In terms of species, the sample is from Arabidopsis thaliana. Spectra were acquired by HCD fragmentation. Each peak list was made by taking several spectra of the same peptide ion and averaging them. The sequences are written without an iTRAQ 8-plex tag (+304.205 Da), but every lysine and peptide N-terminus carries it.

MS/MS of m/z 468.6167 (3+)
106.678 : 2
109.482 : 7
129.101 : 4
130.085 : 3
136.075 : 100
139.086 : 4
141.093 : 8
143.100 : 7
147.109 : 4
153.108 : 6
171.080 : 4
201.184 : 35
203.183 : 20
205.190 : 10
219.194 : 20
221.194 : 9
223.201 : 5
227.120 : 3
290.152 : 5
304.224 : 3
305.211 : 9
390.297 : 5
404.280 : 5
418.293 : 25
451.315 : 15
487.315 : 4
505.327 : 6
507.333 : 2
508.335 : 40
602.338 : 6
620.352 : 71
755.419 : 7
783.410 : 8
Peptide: LSDYIGK
Confidence: high
Calculated monoisotopic mass: 1402.8281 Da
Explained intensity: 64%
Protein: 2-Cys peroxiredoxin BAS1, chloroplastic (BAS1, Q96291)
Order taken from the database: none
Matched peaks: 136.08 imm. Y, 620.35 b3, 508.34 y2, 418.29 b1, 451.32 y1, 305.21 cleaved tag, 783.41 b4, 755.42 a4, 505.33 b2, 602.34 b3-H2O, 390.30 a1, 487.32 b2-H2O